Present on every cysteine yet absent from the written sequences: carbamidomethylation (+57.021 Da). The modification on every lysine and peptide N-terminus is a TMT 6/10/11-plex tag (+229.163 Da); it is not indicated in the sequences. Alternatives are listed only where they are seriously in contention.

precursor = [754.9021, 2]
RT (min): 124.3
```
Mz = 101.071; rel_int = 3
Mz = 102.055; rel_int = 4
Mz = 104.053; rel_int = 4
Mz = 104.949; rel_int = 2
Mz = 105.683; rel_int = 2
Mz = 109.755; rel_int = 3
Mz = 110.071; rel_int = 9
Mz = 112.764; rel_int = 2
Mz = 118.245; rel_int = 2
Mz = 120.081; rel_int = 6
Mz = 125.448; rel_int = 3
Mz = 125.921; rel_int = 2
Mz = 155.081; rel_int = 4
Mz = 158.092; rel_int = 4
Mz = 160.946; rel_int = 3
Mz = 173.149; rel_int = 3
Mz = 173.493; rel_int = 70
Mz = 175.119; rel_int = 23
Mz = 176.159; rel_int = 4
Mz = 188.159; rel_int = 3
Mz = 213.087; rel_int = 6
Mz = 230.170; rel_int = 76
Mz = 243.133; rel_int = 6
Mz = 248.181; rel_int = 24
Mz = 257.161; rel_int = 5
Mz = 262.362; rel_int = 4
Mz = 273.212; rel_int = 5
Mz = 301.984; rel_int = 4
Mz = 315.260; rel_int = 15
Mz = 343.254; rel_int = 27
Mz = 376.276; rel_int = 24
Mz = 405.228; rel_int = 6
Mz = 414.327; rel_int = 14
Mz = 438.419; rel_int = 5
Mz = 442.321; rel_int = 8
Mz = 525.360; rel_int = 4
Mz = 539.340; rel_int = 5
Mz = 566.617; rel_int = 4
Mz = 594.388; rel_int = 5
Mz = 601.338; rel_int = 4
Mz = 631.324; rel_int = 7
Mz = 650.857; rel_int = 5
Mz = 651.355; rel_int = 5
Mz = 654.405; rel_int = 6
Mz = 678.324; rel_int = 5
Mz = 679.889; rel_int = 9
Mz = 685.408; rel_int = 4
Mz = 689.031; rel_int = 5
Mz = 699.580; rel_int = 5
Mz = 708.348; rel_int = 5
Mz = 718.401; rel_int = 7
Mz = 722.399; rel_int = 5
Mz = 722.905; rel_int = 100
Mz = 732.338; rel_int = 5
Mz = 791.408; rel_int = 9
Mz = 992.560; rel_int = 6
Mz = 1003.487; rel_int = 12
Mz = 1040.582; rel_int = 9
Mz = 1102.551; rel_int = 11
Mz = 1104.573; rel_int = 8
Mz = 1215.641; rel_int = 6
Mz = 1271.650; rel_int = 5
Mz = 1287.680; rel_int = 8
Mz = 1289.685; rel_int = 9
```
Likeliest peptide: LVM[Oxidation]ELSGEMVR (secure, 99%)
Mods: oxidation on M3
Theoretical neutral mass: 1507.7941 Da
Explained intensity: 54%
Cleavages seen: 6 of 10
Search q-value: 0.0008
Annotation:
722.905 → precursor-64^2+
230.170 → whole tag
343.254 → b1
175.119 → y1
315.260 → a1
414.327 → a2
1003.487 → y9-64
1102.551 → y10-64
1040.582 → b8-64
791.408 → y7
1104.573 → b8
442.321 → b2
718.401 → b4
654.405 → b4-64
405.228 → y3
257.161 → y2-17
678.324 → y6
158.092 → y1-17
525.360 → b3-64
104.053 → Imm-M
102.055 → Imm-E

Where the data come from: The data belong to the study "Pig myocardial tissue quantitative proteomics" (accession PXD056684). The sample derives from Sus scrofa domesticus. Experimental condition: strain: Large White; material: myocardial tissue. The protein sample was treated with trypsin for digestion. Instrument used: Orbitrap Fusion. Fragmentation used: HCD.